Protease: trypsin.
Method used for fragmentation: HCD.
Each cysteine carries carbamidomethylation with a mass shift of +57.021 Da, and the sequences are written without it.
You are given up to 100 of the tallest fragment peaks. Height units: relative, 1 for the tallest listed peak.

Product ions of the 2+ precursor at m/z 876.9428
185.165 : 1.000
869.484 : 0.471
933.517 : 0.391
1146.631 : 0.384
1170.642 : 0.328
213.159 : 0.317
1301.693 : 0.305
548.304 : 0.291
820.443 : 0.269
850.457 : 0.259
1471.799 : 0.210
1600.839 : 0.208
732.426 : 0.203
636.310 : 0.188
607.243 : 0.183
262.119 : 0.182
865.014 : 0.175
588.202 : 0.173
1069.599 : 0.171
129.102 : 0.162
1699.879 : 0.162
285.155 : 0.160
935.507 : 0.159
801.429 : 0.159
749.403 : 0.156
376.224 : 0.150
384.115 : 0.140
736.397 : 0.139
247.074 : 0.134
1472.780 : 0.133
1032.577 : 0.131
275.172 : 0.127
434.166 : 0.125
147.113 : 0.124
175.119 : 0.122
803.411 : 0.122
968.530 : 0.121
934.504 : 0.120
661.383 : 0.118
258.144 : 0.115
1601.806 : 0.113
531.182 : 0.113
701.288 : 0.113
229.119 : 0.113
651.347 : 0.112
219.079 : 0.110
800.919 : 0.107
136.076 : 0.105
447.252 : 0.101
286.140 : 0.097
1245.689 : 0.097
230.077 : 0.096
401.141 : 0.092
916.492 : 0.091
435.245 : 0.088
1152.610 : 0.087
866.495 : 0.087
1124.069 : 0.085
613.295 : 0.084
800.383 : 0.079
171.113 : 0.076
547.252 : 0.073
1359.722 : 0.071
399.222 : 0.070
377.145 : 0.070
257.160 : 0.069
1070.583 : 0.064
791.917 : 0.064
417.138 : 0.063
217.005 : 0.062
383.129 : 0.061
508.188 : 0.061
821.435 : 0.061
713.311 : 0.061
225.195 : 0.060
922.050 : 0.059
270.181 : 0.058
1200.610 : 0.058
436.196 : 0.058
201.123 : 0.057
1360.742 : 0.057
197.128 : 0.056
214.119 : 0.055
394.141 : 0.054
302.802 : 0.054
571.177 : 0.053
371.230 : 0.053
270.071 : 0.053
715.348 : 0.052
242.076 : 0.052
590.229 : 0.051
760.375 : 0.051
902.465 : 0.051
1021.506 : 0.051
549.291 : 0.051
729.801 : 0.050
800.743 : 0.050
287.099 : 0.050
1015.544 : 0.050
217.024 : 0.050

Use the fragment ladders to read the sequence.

The precursor m/z of 876.9428 at charge 2+ translates to a neutral mass of 1751.871 Da.

y series, read from the C-terminus, beginning at water plus a proton (19.018):
y1 175.119: +156.101 = R
y3 436.196: +261.077 = a gap that may be C(+57.02) + T, or M(+15.99) + N (this step gives no order)
y4 549.291: +113.095 = L/I
y5 636.310: +87.019 = S
y6 749.403: +113.093 = L/I
y7 820.443: +71.040 = A
y8 933.517: +113.074 = L/I
y9 1032.577: +99.060 = V
y10 1146.631: +114.054 = N
y11 1245.689: +99.058 = V
y12 1359.722: +114.033 = N
The gap from the last y ion to the whole peptide (MH+) is 393.16, which corresponds to unidentified residues

b series, reading in from the N-terminus, initial value a proton (1.007):
b2 247.074: +246.067 = a gap that may be D + M (this step gives no order)
b3 394.141: +147.067 = F
b4 508.188: +114.047 = N
b5 607.243: +99.055 = V

What the steps support is [246.067]FNVNVLALSL[261.077]R; they leave the rest open. Leu and Ile weigh the same, so both are written L.

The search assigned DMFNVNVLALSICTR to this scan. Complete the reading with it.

DM accounts for the 246.067 gap (calc. 246.067).
C[Carbamidomethyl]T accounts for the 261.077 gap (calc. 261.078).
Its calculated mass is 1751.870 Da, and the precursor gives 1751.871.

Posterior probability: 99%
Peak annotations: y(1) = 175.119, a(2) = 219.079, b(2) = 247.074, b(3) = 394.141, y(3) = 436.196, b(4) = 508.188, y(4) = 549.291, b(5)-NH3 = 590.229, b(5) = 607.243, y(5) = 636.310, y(6) = 749.403, y(7)-NH3 = 803.411, y(7) = 820.443, y(8)-NH3 = 916.492, y(8) = 933.517, y(9)-NH3 = 1015.544, y(9) = 1032.577, y(10) = 1146.631, y(11) = 1245.689, y(12) = 1359.722